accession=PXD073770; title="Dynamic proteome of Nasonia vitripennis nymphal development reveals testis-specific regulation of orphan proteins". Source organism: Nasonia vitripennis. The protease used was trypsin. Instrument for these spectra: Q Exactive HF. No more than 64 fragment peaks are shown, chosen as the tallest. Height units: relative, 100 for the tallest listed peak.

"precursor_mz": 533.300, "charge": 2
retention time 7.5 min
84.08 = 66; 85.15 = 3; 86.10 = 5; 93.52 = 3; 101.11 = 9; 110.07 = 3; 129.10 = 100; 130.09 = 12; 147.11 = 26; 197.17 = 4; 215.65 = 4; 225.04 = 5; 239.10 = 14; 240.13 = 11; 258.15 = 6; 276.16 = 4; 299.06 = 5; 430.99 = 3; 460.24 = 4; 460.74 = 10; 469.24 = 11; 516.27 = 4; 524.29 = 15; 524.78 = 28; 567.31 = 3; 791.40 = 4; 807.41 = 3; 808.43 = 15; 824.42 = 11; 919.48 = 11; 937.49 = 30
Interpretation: KLQEKYEK
ID confidence: 99%
Also possible: n/a
Elemental formula: C48H80N12O15; Calculated mass: 1064.5866 Da; Share of listed intensity explained: 81%; Observed mass: 1064.585 Da
Peaks accounted for:
84.08 = 66 Imm-K-NH3; 85.15 = 3 ?; 86.10 = 5 Imm-L/I; 93.52 = 3 ?; 101.11 = 9 a1; 110.07 = 3 ?; 129.10 = 100 y1-H2O; 130.09 = 12 y1-NH3; 147.11 = 26 y1; 197.17 = 4 ?; 215.65 = 4 ?; 225.04 = 5 ?; 239.10 = 14 ?; 240.13 = 11 ?; 258.15 = 6 y2-H2O; 276.16 = 4 y2; 299.06 = 5 ?; 430.99 = 3 ?; 460.24 = 4 b7^2; 460.74 = 10 y7-NH3^2; 469.24 = 11 y7^2; 516.27 = 4 ?; 524.29 = 15 p-H2O^2; 524.78 = 28 p-NH3^2; 567.31 = 3 y4; 791.40 = 4 ?; 807.41 = 3 ?; 808.43 = 15 ?; 824.42 = 11 y6; 919.48 = 11 b7; 937.49 = 30 y7